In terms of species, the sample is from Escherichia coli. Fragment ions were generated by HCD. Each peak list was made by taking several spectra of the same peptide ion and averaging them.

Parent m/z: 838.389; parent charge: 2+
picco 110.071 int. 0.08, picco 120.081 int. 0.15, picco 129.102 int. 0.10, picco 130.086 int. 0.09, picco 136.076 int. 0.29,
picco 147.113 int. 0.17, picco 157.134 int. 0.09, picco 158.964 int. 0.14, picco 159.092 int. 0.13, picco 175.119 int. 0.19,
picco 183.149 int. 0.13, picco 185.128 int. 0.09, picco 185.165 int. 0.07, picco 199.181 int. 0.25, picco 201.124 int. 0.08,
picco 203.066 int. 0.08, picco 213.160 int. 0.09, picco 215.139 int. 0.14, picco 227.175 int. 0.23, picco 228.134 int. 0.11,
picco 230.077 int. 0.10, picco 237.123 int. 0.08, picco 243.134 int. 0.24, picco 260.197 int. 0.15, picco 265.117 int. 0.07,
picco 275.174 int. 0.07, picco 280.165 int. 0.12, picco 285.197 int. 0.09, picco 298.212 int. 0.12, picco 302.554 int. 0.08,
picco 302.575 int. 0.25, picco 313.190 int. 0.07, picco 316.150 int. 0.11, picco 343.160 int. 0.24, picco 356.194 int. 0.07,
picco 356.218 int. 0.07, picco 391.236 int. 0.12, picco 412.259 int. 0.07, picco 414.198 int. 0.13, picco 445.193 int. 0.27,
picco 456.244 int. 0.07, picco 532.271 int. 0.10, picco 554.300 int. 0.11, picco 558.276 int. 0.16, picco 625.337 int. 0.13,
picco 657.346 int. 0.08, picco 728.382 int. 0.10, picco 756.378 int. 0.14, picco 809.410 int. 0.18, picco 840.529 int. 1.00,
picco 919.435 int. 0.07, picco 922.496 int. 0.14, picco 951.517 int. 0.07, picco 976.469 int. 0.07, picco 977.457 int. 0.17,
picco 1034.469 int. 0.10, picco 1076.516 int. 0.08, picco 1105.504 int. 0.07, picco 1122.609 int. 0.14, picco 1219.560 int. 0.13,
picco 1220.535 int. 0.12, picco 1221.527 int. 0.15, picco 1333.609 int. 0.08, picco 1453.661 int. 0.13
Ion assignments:
129.102 y1-H2O+
130.086 y1-NH3+
136.076 Imm-Y
147.113 y1+
230.077 b2+
260.197 y2+
343.160 b3+
391.236 y3+
456.244 b4+
554.300 y4+
625.337 y5+
756.378 y6+
919.435 y7+
1034.469 y8+
1105.504 y9+
1220.535 y10+
1221.527 y10+ isotope
1333.609 y11+
Peptide call: NDLLDADYMAYMLK
Chance of being right: 99%
Could also be: nothing close
Mods: none
Explained intensity: 26%